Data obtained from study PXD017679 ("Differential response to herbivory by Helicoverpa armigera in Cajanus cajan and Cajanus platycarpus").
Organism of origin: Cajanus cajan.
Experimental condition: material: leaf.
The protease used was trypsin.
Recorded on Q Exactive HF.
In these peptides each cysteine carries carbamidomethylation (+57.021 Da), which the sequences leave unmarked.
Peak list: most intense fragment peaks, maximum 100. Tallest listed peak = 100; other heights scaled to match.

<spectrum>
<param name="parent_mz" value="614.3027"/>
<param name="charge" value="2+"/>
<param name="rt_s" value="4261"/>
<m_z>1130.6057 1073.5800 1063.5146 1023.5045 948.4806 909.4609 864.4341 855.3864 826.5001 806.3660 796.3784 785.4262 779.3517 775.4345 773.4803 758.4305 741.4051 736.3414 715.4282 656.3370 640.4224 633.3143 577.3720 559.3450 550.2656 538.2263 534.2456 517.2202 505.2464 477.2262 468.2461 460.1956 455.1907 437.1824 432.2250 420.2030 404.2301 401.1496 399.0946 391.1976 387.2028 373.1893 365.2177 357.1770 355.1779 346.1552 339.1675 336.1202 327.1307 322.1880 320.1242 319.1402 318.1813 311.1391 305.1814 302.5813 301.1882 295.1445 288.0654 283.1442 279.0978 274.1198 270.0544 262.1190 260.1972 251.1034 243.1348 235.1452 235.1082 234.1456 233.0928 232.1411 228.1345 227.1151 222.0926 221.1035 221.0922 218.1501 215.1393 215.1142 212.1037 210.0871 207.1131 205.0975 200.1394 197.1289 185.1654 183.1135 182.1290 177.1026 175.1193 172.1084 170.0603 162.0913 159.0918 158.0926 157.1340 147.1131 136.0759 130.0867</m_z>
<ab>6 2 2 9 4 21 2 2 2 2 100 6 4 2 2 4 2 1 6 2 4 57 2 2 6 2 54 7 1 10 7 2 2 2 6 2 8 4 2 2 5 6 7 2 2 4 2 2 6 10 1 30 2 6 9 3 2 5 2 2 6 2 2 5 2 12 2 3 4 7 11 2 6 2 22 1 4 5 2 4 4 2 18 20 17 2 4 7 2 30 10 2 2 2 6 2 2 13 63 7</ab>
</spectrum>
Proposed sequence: GFNIYVGGGMGR
Confidence: 99%
Mods: none; Monoisotopic mass: 1226.5866 Da; Precursor error: +3.4 ppm; Explained intensity: 60%; Bonds covered: 9 of 11; Species: Cajanus cajan; Neutral mass: 1226.591 Da; Order not fixed by the main ion series: G1-F2, G9-M10
Marked peaks:
mz,ion
136.0759,imm Y
158.0926,y1-NH3
175.1193,y1
177.1026,a2
200.1394,int(NI-CO)
205.0975,b2
215.1142,y2-NH3
228.1345,int(NI)
232.1411,y2
262.1190,int(FN)
319.1402,b3
346.1552,y3-NH3
391.1976,int(NIY)
404.2301,a4
420.2030,y4
432.2250,b4
460.1956,y5-NH3
477.2262,y5
517.2202,y6-NH3
534.2456,y6
633.3143,y7
779.3517,y8-NH3
796.3784,y8
909.4609,y9
1023.5045,y10